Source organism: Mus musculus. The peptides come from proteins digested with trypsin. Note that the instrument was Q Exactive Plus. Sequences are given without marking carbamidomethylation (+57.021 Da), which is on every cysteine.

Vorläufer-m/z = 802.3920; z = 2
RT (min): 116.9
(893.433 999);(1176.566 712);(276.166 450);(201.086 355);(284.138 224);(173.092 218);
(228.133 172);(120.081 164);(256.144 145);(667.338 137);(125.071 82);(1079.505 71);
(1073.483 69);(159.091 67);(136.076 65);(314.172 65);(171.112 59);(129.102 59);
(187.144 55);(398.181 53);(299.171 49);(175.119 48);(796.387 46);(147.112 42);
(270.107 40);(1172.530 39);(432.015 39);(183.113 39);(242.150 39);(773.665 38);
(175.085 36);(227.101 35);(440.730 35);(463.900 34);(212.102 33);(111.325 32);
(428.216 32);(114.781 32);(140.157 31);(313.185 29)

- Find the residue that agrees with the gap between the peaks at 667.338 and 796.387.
  The step is 129.049; glutamate (E) has residue mass 129.043 and matches it.

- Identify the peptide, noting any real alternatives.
    AELNPWPEYIN[Deamidated]TR (99%)

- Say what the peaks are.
  175.119 -> y1; 276.166 -> y2; 667.338 -> y5; 796.387 -> y6; 893.433 -> y7; 1079.505 -> y8; 1176.566 -> y9; 201.086 -> b2; 314.172 -> b3; 428.216 -> b4; 173.092 -> a2; 212.102 -> int NP; 227.101 -> int PE; 228.133 -> int LN; 256.144 -> int PW-CO; 284.138 -> int PW; 398.181 -> int NPW; 136.076 -> Y immonium; 159.091 -> W immonium

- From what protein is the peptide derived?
  Threonine--tRNA ligase 1, cytoplasmic (Tars1, Q9D0R2), residues 44 to 56.